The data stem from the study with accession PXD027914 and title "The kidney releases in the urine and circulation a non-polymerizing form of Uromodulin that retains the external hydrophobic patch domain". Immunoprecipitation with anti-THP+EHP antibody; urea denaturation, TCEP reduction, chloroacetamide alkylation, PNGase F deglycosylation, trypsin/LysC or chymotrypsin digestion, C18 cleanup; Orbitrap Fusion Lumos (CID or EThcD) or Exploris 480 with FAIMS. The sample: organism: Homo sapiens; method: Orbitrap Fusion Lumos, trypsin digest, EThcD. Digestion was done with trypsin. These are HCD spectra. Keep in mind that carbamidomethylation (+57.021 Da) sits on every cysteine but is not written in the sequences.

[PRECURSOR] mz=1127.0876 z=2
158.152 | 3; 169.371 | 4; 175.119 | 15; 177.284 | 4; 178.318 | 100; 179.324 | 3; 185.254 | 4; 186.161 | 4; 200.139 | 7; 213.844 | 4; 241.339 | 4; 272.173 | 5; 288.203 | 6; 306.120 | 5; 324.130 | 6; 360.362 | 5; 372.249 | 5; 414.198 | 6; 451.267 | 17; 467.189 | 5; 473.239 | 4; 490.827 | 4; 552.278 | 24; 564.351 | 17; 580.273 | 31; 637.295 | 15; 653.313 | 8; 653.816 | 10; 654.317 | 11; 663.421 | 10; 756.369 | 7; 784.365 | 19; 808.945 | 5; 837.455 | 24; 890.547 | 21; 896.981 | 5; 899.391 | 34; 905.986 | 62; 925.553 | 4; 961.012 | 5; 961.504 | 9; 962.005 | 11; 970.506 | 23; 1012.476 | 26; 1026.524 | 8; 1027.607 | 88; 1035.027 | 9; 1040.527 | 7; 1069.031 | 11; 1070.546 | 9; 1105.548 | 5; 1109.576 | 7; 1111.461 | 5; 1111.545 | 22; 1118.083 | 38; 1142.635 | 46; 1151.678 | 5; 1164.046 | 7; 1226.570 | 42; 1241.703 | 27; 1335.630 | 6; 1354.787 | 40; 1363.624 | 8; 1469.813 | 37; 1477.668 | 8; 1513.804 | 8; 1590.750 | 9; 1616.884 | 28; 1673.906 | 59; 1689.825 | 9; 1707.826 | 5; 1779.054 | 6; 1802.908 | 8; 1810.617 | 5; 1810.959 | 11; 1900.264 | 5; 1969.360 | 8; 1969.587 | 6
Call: IAEEHGFDLVDHNLVLYIR (0.99)
Calculated mass: 2252.1590 Da | Share of listed intensity explained: 75% | Cleavages seen: 18 of 18 | Measured neutral mass: 2252.161 Da | Residues whose order the peaks leave open: none
Annotated peaks:
1027.607 → y8
905.986 → y15++
1673.906 → y14
1142.635 → y9
1226.570 → b11
1354.787 → y11
1118.083 → precursor-H2O++
1469.813 → y12
899.391 → b8
580.273 → b5
1616.884 → y13
1241.703 → y10
1012.476 → b9
552.278 → a5
837.455 → y14++
970.506 → y16++
1111.545 → b10
890.547 → y7
784.365 → b7
451.267 → y3
564.351 → y4
637.295 → b6
175.119 → y1
962.005 → y16-H2O++ iso1
1810.959 → y15
663.421 → y5
1035.027 → y17++
1590.750 → b14
961.504 → y16-H2O++
1689.825 → b15
1070.546 → y18++
1477.668 → b13
1363.624 → b12
1802.908 → b16
756.369 → a7
324.130 → internal-EHG
288.203 → y2
1335.630 → a12
808.945 → y13++
896.981 → y15-H2O++
467.189 → internal-AEEH
306.120 → internal-EHG-H2O